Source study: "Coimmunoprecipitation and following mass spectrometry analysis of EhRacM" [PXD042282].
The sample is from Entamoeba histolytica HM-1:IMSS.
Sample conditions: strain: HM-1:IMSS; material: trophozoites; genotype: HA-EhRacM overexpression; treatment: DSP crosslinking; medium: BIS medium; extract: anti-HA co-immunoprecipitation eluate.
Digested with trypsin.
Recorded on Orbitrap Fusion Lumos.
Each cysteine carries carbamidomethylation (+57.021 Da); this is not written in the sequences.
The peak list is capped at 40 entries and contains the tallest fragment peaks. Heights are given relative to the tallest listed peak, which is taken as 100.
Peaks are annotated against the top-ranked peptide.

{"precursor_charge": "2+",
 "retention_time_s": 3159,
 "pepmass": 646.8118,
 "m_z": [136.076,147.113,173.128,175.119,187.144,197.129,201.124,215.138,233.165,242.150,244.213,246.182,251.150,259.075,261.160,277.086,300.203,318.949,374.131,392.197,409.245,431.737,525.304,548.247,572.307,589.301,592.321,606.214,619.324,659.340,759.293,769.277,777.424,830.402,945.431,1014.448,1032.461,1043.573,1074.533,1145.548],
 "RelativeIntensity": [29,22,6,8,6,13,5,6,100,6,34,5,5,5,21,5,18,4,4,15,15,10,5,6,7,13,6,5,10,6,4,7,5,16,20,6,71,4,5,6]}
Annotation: 147.11 [y1], 246.18 [y2], 409.25 [y3], 572.31 [y4], 659.34 [y5], 830.40 [y7], 945.43 [y8], 1032.46 [y9], 1145.55 [y10], 261.16 [b2], 1014.45 [y9-H2O], 233.17 [a2], 173.13 [LS-CO internal], 201.12 [LS internal], 374.13 [SN(+0.98)GN internal], 136.08 [Y immonium]
Peptide call: FLSN(+0.98)GNSYYVK
Match confidence: confident
Modifications: deamidation on N4; Formula: C60H85N13O19; Mass error: +0.4 ppm; Bond coverage: 9 of 10; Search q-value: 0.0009; Source protein: Uncharacterized protein (EHI_104740, C4LZ82)